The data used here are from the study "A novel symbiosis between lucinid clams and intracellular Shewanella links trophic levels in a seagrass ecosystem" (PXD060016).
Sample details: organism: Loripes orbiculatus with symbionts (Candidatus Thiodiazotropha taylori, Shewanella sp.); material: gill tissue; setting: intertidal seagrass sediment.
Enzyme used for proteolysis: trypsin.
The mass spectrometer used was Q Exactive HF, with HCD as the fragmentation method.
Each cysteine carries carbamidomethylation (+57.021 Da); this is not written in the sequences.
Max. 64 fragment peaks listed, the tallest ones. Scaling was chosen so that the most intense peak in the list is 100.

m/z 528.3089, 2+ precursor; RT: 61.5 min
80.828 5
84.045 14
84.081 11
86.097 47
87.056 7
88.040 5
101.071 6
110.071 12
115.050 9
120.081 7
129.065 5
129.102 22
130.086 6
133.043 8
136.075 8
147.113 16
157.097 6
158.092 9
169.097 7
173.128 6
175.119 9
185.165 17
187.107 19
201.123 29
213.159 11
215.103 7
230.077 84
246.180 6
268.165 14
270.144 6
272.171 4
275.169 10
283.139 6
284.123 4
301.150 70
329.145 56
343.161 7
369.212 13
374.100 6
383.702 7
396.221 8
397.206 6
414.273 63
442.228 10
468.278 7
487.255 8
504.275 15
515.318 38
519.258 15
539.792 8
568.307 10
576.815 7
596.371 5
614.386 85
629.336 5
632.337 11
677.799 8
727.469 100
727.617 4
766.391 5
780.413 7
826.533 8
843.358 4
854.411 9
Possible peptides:
* GGDVIVTPAVK | 99%
Error: +0.9 ppm | Intensity explained: 74% | Bonds covered: 8 of 10 | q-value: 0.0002 | Measured neutral mass: 1054.603 Da | Order not shown by the fragments: P8-A9
Fragment assignments: 84.081 K-NH3 immonium, 86.097 L/I immonium, 87.056 a2, 88.040 D immonium, 115.050 b2, 129.102 y1-H2O, 130.086 y1-NH3, 147.113 y1, 169.097 internal PA, 173.128 internal VT-CO, 185.165 internal VI-CO, 187.107 internal DV-CO, 201.123 internal VT, 213.159 internal VI, 215.103 internal DV, 230.077 b3, 246.180 y2, 268.165 internal PAV, 270.144 internal TPA, 301.150 a4, 329.145 b4, 369.212 internal VTPA, 414.273 y4, 442.228 b5, 515.318 y5, 596.371 y6-H2O, 614.386 y6, 727.469 y7, 826.533 y8